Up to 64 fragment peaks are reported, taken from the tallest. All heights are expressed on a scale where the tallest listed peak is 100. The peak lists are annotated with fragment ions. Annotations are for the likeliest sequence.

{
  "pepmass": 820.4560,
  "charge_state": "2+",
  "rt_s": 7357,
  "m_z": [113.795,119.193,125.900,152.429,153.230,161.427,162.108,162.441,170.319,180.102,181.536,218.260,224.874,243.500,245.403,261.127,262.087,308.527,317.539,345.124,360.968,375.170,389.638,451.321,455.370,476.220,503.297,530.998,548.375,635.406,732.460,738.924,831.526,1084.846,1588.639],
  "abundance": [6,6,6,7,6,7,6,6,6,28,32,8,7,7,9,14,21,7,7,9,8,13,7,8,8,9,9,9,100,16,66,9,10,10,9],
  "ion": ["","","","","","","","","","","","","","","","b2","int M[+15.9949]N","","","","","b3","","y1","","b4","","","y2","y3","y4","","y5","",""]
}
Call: IM[+15.9949]NTFSVVPSPK[+304.2071], secure
Modified residues: oxidation on M2 and a TMTpro tag on K12
Molecular formula: C68[13C]7H123N15[15N]2O21S
Error: -0.1 ppm
Bond coverage: 8 of 11
Order taken from the database: I1-M2, F5-V7

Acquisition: The analysed material came from Mus musculus. Experimental condition: strain: Ts65Dn x B6C3F1 offspring; material: cerebral cortex synaptic fraction; extract: Triton-insoluble synaptic fraction. Proteins were digested with trypsin. Which instrument? Orbitrap Fusion.